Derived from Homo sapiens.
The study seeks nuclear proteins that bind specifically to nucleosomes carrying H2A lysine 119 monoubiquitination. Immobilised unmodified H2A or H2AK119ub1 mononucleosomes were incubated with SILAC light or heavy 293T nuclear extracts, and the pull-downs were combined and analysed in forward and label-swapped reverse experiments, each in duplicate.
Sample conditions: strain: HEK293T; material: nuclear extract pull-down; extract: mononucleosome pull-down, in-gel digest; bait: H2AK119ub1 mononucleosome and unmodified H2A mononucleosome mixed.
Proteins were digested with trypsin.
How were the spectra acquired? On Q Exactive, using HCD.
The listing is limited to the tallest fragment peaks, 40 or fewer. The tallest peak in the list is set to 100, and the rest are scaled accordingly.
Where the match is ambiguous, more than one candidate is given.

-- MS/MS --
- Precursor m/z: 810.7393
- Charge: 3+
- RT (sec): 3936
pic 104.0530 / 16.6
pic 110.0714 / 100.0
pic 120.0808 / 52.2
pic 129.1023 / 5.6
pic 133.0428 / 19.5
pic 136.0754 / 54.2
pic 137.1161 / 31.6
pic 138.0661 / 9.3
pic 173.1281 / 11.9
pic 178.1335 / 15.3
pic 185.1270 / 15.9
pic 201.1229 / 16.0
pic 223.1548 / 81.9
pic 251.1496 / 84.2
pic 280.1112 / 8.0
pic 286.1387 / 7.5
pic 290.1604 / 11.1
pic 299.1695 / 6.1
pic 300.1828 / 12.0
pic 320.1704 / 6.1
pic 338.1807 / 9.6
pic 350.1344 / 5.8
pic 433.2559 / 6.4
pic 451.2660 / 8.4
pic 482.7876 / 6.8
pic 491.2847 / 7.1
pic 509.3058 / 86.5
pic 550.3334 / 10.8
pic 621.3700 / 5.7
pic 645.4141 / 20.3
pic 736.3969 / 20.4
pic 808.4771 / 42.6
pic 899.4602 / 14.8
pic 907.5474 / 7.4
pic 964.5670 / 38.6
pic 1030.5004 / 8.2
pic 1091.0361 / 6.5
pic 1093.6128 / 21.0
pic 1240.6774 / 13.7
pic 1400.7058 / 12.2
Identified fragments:
110.07 → Imm-H
509.31 → y4
251.15 → b2
223.15 → a2
136.08 → Imm-Y
120.08 → Imm-F
808.48 → y6
964.57 → y8
1093.61 → y9
736.40 → b7
645.41 → y5
133.04 → Imm-C(cam)
104.05 → Imm-M
201.12 → int LS
185.13 → y1
899.46 → b8
1240.68 → y10
1400.71 → y11
173.13 → int LS-CO
550.33 → b5
338.18 → b3
451.27 → b4
1030.50 → b9
286.14 → int VAD
907.55 → y7
482.79 → y8++
433.26 → b4-H2O
320.17 → b3-H2O
299.17 → y2
350.13 → int ADY
621.37 → b6
Top hit: HLSLVADYMC(cam)FEGVYK(+8)PLNR(+10)
Confidence in the match: secure, 99%
Precursor mass error: -1.2 ppm | Share of listed intensity explained: 88% | Backbone bonds with an ion: 17 of 19 | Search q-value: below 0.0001 | Protein match: DNA-directed RNA polymerase I subunit RPA1 (POLR1A, O95602) | Protein positions: 1640-1659 | Taxon: Homo sapiens | Neutral mass: 2429.196 Da